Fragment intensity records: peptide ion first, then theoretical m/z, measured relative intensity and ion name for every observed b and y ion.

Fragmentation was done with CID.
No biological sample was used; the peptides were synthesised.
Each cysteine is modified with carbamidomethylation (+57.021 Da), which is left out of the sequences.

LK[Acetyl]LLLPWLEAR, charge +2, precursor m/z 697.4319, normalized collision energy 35
246.1561  2 y2+; 284.1969  21 b2+; 312.2282  2 b5++; 375.1987  3 y3+; 397.2809  28 b3+; 453.7942  2 b7++; 488.2827  1 y4+; 510.3650  25 b4+;
623.4490  48 b5+; 640.8899  4 y10++; 674.3621  2 y5+; 771.4148  100 y6+; 884.4988  35 y7+; 906.5811  2 b7+; 997.5829  37 y8+; 1019.6652  3 b8+;
1110.6670  45 y9+; 1148.7078  2 b9+; 1219.7449  1 b10+

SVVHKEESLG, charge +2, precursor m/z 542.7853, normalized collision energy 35
187.1077  15 b2+; 189.1234  4 y2+; 276.1554  2 y3+; 286.1761  5 b3+; 340.6899  2 b6++; 400.2009  36 y7++; 405.1980  7 y4+; 423.2350  15 b4+;
448.7273  12 b8++; 449.7351  100 y8++; 499.2693  5 y9++; 505.2693  63 b9++; 534.2406  41 y5+; 551.3300  3 b5+; 662.3356  30 y6+; 680.3726  6 b6+;
799.3945  43 y7+; 809.4152  14 b7+; 896.4472  8 b8+; 898.4629  20 y8+

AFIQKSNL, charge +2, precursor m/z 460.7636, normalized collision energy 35
219.1128  61 b2+; 246.1448  3 y2+; 332.1969  25 b3+; 333.1768  8 y3+; 351.7109  87 y6++; 395.2163  18 b7++; 425.2451  14 y7++; 588.3504  5 b5+;
589.3304  72 y5+; 675.3824  5 b6+; 702.4145  100 y6+; 789.4254  12 b7+

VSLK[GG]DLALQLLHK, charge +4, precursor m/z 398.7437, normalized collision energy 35
147.1128  2 y1+; 187.1077  11 b2+; 199.1315  1 y3++; 251.1657  3 y6+++; 271.6685  28 b4++; 274.8447  4 y7+++; 284.1717  4 y2+; 300.1918  5 b3+;
312.5394  11 y8+++; 319.7029  11 y5++; 329.1819  10 b5++; 350.8817  8 y9+++; 376.2449  42 y6++; 385.7240  12 b6++; 411.7634  74 y7++; 421.2425  7 b7++;
431.5944  20 y10+++; 468.3055  25 y8++; 469.2890  100 y11+++; 482.6207  3 b12+++; 498.2997  88 y12+++; 510.3398  6 y4+; 525.8190  93 y9++; 541.8138  3 b9++;
542.3297  5 b4+; 638.3984  3 y5+; 646.8879  3 y10++; 654.8979  1 b11++; 657.3566  4 b5+; 770.4407  1 b6+

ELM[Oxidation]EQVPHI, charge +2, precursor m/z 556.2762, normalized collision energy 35
233.1446  1 y4++; 243.1339  3 b2+; 269.1608  8 y2+; 366.2136  100 y3+; 390.1693  4 b3+; 435.2129  30 y7++; 465.2820  70 y4+; 490.7289  22 b8++;
491.7549  6 y8++; 519.2119  5 b4+; 593.3406  19 y5+; 647.2705  6 b5+; 722.3832  24 y6+; 746.3389  10 b6+; 869.4186  8 y7+; 980.4506  1 b8+

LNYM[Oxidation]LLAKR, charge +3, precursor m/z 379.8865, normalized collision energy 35
175.1190  2 y1+; 228.1343  22 b2+; 244.1712  2 y4++; 300.7132  2 y5++; 374.2510  25 y3+; 455.7626  100 y7++; 487.3351  2 y4+; 512.7841  65 y8++;
600.4191  1 y5+

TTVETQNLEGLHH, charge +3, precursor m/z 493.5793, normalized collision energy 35
156.0768  9 y1+; 203.1026  14 b2+; 293.1357  2 y2+; 353.1876  2 y6++; 406.2197  2 y3+; 410.2090  3 y7++; 431.2137  3 b4+; 463.2412  12 y4+;
524.7621  16 y9++; 532.2613  2 b5+; 589.2834  48 y10++; 592.2838  19 y5+; 638.8177  100 y11++; 662.3306  26 b12++; 689.3415  12 y12++; 705.3679  3 y6+;
774.3629  3 b7+; 819.4108  3 y7+

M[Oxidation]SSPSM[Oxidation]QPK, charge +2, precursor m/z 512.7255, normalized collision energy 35
147.1128  2 y1+; 235.0747  54 b2+; 244.1656  12 y2+; 303.6494  15 y5++; 322.1067  10 b3+; 352.1758  5 y6++; 372.2242  15 y3+; 395.6918  7 y7++;
419.1595  12 b4+; 506.1915  73 b5+; 606.2916  17 y5+; 653.2269  7 b6+; 703.3444  100 y6+; 790.3763  32 y7+; 878.3383  7 b8+

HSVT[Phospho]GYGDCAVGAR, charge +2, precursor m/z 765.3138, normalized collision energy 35
225.0982  10 b2+; 246.1561  3 y2+; 303.1775  12 y3+; 324.1666  8 b3+; 374.6740  9 y7++; 391.6471  4 b7++; 402.2459  8 y4+; 449.1606  3 b8++;
473.2831  6 y5+; 484.7164  4 y9++; 505.1806  11 b4+; 513.2271  2 y10++; 562.2021  9 b5+; 564.6945  2 b10++; 614.2286  2 b11++; 633.3137  52 y6+;
642.7394  4 b12++; 653.2683  2 y12++; 678.2579  2 b13++; 696.7843  8 y13++; 725.2654  46 b6+; 748.3406  55 y7+; 782.2869  4 b7+; 805.3621  49 y8+;
897.3138  28 b8+; 968.4254  13 y9+; 1025.4469  100 y10+; 1057.3445  7 b9+; 1128.3816  4 b10+; 1206.4609  11 y11+; 1227.4501  13 b11+; 1284.4714  2 b12+;
1305.5293  8 y12+; 1355.5085  1 b13+; 1392.5614  6 y13+

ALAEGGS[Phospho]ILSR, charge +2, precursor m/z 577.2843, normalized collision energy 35
175.1190  7 y1+; 185.1284  15 b2+; 256.1656  14 b3+; 262.1510  36 y2+; 356.6731  2 y6++; 375.2350  25 y3+; 385.2082  25 b4+; 442.2296  7 b5+;
449.7051  17 y8++; 485.2237  100 y9++; 488.3191  9 y4+; 499.2511  15 b6+; 541.7657  13 y10++; 655.3174  14 y5+; 666.2495  3 b7+; 712.3389  15 y6+;
769.3604  63 y7+; 779.3335  3 b8+; 892.4176  8 b9+; 898.4030  17 y8+; 969.4401  33 y9+; 979.4496  5 b10+; 1082.5242  1 y10+

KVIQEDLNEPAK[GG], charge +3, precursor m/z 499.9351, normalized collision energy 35
215.1264  14 y3++; 228.1707  2 b2+; 261.1557  31 y1+; 279.6477  3 y4++; 299.6816  2 b5++; 332.1928  9 y2+; 336.6692  10 y5++; 341.2547  9 b3+;
357.1951  6 b6++; 393.2112  2 y6++; 413.7371  16 b7++; 429.2456  100 y3+; 450.7247  2 y7++; 469.3133  10 b4+; 470.7585  24 b8++; 515.2460  2 y8++;
535.2798  84 b9++; 558.2882  11 y4+; 579.2753  5 y9++; 583.8062  7 b10++; 598.3559  4 b5+; 619.3248  27 b11++; 635.8173  4 y10++; 672.3311  20 y5+;
685.3515  1 y11++; 713.3828  19 b6+; 785.4152  2 y6+; 826.4669  11 b7+; 940.5098  5 b8+; 1069.5524  8 b9+

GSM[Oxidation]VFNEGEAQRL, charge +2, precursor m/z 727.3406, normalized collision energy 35
288.2030  26 y2+; 292.0962  3 b3+; 391.1646  8 b4+; 416.2616  23 y3+; 458.7278  2 y8++; 487.2987  76 y4+; 532.2620  2 y9++; 538.2330  9 b5+;
616.3413  19 y5+; 652.2759  28 b6+; 655.3139  8 y11++; 661.7933  51 b12++; 673.3628  100 y6+; 698.8299  15 y12++; 781.3185  16 b7+; 802.4053  43 y7+;
838.3400  3 b8+; 916.4483  56 y8+; 967.3826  16 b9+; 1038.4197  10 b10+; 1063.5167  46 y9+; 1166.4783  19 b11+

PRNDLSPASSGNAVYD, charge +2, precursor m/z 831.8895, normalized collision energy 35
297.1081  5 y2+; 368.2041  2 b3+; 396.1765  1 y3+; 426.2221  3 b8++; 467.2137  3 y4+; 469.7382  2 b9++; 483.2310  15 b4+; 513.2542  2 b10++;
541.7649  2 b11++; 581.2566  4 y5+; 596.3151  25 b5+; 598.7864  9 b12++; 634.3049  57 b13++; 638.2780  3 y6+; 683.3471  100 b6+; 725.3101  10 y7+;
765.3708  65 b15++; 780.3999  6 b7+; 783.3632  8 y15++; 812.3421  10 y8+; 851.4370  20 b8+; 883.3792  3 y9+; 938.4690  12 b9+; 980.4319  41 y10+;
1025.5011  8 b10+; 1067.4640  14 y11+; 1082.5225  8 b11+; 1180.5481  6 y12+; 1196.5654  8 b12+; 1267.6025  12 b13+; 1366.6710  12 b14+

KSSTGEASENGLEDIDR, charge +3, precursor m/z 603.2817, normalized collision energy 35
175.1190  2 y1+; 290.1459  13 y2+; 324.1534  3 y5++; 380.6954  9 y6++; 403.2299  12 y3+; 404.2140  2 b4+; 409.2061  4 y7++; 439.1985  6 b9++;
461.2354  1 b5+; 466.2276  13 y8++; 496.2200  14 b10++; 518.2569  46 y4+; 524.7307  14 b11++; 530.7489  5 y9++; 574.2650  7 y10++; 581.2728  57 b12++;
590.2780  9 b6+; 645.7941  24 b13++; 647.2995  100 y5+; 661.3151  9 b7+; 702.8155  2 y13++; 703.3075  13 b14++; 748.3472  4 b8+; 753.3394  3 y14++;
760.3835  20 y6+; 796.8553  2 y15++; 817.4050  15 y7+; 840.3714  1 y16++; 877.3898  11 b9+; 931.4479  7 y8+; 991.4327  3 b10+; 1048.4541  8 b11+;
1060.4906  2 y9+; 1161.5382  2 b12+